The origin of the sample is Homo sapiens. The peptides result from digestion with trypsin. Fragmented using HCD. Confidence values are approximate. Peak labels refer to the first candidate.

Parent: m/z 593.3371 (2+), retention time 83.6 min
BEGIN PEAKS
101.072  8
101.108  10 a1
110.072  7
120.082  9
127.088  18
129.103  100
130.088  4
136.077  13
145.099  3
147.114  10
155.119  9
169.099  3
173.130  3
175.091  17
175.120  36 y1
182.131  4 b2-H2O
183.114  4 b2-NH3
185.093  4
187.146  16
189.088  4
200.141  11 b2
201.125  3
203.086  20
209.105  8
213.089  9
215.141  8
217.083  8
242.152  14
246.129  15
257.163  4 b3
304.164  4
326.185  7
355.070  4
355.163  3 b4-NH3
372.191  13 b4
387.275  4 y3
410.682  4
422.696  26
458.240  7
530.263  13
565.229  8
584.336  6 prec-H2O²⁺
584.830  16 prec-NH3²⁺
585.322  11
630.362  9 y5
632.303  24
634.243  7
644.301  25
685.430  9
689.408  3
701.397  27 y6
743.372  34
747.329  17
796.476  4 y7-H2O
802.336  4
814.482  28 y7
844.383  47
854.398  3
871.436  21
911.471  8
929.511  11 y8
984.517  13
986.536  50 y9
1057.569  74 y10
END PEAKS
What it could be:
1. KAGDLANELVR (prob. 99%)
Mods: none; Calculated monoisotopic mass: 1184.6513 Da; Precursor error: +7.0 ppm; Backbone bonds with an ion: 8 of 10; Protein: Tensin-3 (TNS3, Q68CZ2); Protein positions: 1225-1235; Organism: Homo sapiens; Precursor neutral mass: 1184.660 Da